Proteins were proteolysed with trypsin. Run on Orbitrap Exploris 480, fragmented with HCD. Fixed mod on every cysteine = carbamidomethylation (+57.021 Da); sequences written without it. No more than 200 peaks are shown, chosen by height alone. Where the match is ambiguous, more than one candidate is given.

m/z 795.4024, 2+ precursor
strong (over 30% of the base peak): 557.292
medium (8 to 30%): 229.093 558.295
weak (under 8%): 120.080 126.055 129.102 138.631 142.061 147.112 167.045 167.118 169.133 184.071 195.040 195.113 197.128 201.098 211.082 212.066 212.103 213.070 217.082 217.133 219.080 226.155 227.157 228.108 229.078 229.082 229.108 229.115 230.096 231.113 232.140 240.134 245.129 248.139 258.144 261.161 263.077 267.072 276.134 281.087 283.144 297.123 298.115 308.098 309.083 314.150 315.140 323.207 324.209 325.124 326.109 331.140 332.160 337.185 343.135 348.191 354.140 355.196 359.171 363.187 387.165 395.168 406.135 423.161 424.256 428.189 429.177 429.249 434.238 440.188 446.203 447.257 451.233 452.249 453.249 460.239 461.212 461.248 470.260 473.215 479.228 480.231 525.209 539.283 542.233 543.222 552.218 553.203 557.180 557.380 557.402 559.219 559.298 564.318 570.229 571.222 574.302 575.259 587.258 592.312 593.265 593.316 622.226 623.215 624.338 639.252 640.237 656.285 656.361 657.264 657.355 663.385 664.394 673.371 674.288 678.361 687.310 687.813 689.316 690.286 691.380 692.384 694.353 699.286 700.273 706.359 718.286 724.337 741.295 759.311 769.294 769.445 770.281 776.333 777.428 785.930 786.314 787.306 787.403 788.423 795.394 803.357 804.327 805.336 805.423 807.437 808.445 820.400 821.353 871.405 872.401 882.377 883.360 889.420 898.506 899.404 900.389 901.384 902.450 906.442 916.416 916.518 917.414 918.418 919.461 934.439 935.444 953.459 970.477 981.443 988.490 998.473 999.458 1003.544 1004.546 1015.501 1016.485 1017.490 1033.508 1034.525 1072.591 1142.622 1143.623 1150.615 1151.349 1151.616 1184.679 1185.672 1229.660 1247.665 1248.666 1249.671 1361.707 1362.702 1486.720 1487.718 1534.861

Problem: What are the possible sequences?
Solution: NNNPFSFLVPPKES
Confidence: 99%

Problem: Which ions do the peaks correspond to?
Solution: 120.080 is imm. F; 167.118 is int(PP-CO); 169.133 is int(VP-CO); 195.113 is int(PP); 197.128 is int(VP); 201.098 is a2; 211.082 is b2-H2O; 212.066 is b2-NH3; 212.103 is int(NP); 213.070 is b2-NH3 13C; 217.082 is y2-H2O; 217.133 is int(PF-CO); 226.155 is int(PK); 227.157 is int(PK) 13C; 229.093 is b2; 230.096 is b2 13C; 240.134 is int(KE-H2O); 245.129 is int(PF); 258.144 is int(KE); 261.161 is int(FL); 314.150 is int(PFS-H2O); 315.140 is a3; 323.207 is int(PPK); 324.209 is int(PPK) 13C; 325.124 is b3-H2O; 326.109 is b3-NH3; 332.160 is int(PFS); 337.185 is int(PKE-H2O); 343.135 is b3; 348.191 is int(SFL); 355.196 is int(PKE); 359.171 is int(NPF); 363.187 is y3; 423.161 is b4-NH3; 440.188 is b4; 446.203 is int(NPFS); 447.257 is int(SFLV); 452.249 is int(PPKE); 453.249 is int(PPKE) 13C; 460.239 is y4; 473.215 is int(NNPF); 479.228 is int(PFSF); 480.231 is int(PFSF) 13C; 539.283 is y5-H2O; 557.292 is y5; 558.295 is y5 13C; 559.298 is y5 13C2; 570.229 is b5-NH3; 587.258 is b5; 592.312 is int(PFSFL); 593.316 is int(PFSFL) 13C; 624.338 is y11²⁺; 656.361 is y6; 657.264 is b6-NH3; 674.288 is b6; 678.361 is b12²⁺; 691.380 is int(PFSFLV); 692.384 is int(PFSFLV) 13C; 769.445 is y7; 804.327 is b7-NH3; 805.336 is b7-NH3 13C; 821.353 is b7; 898.506 is y8-H2O; 906.442 is a8; 916.518 is y8; 917.414 is b8-NH3; 918.418 is b8-NH3 13C; 934.439 is b8; 935.444 is b8 13C; 1003.544 is y9; 1004.546 is y9 13C; 1015.501 is b9-H2O; 1016.485 is b9-NH3; 1017.490 is b9-NH3 13C; 1033.508 is b9; 1150.615 is y10; 1151.616 is y10 13C; 1229.660 is y11-H2O; 1247.665 is y11; 1248.666 is y11 13C; 1249.671 is y11 13C2; 1361.707 is y12; 1362.702 is y12 13C